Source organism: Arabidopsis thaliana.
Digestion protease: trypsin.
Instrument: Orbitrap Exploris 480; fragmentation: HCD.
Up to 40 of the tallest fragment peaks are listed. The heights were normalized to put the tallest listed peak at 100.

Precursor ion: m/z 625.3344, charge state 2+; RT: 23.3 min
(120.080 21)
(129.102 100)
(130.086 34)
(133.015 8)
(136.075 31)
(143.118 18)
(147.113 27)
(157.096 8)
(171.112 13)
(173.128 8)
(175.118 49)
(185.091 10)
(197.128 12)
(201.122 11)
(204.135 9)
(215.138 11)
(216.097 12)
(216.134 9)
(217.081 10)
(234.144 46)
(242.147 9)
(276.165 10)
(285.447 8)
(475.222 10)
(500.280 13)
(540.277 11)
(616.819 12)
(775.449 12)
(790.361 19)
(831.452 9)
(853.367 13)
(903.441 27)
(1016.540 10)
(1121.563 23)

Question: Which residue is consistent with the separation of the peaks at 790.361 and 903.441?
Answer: A gap of 113.080 fits leucine or isoleucine (L/I), residue mass 113.084.

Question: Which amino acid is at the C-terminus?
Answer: K = lysine.

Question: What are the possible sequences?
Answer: KGSSDSVELLSK [99%]

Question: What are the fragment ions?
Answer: y1-H2O 129.102; y1-NH3 130.086; y1 147.113; y2-H2O 216.134; y2 234.144; b5 475.222; precursor-NH3 2+ 616.819; y7 775.449; b8 790.361; b9 903.441; b10 1016.540; y11 1121.563

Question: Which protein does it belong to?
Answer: Uncharacterized protein (C24_LOCUS8676, A0A5S9X107), residues 101 to 112; the same sequence is also encoded elsewhere (other genes: 5).

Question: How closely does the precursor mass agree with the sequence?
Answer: Using the theoretical m/z of 625.3353, one obtains an error of -1.5 ppm.

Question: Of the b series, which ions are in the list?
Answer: b5, b8, b9 and b10.

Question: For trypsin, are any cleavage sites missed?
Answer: Yes, 1: after K1.